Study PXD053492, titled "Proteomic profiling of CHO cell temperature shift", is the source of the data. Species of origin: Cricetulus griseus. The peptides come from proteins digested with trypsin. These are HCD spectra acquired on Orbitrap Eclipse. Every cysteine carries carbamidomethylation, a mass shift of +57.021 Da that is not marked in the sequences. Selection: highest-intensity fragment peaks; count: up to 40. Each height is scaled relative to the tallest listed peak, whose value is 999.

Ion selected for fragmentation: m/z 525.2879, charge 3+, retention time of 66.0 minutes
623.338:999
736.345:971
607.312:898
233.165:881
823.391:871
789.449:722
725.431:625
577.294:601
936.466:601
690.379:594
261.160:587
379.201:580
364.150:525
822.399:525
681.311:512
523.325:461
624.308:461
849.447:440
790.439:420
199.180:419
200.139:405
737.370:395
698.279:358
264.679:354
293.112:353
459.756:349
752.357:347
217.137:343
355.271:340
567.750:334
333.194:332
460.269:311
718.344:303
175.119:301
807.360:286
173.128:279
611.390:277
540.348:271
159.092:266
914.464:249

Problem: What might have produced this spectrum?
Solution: KLLANANLEEVTMK
How sure: confident, 99%

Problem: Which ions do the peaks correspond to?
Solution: 355.271 (b3+) | 379.201 (y3+) | 523.325 (b5-NH3+) | 540.348 (b5+) | 607.312 (y5+) | 611.390 (b6+) | 718.344 (y6-H2O+) | 725.431 (b7+) | 736.345 (y6+) | 849.447 (y7+)

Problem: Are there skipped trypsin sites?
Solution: Total missed: 1 (after K1).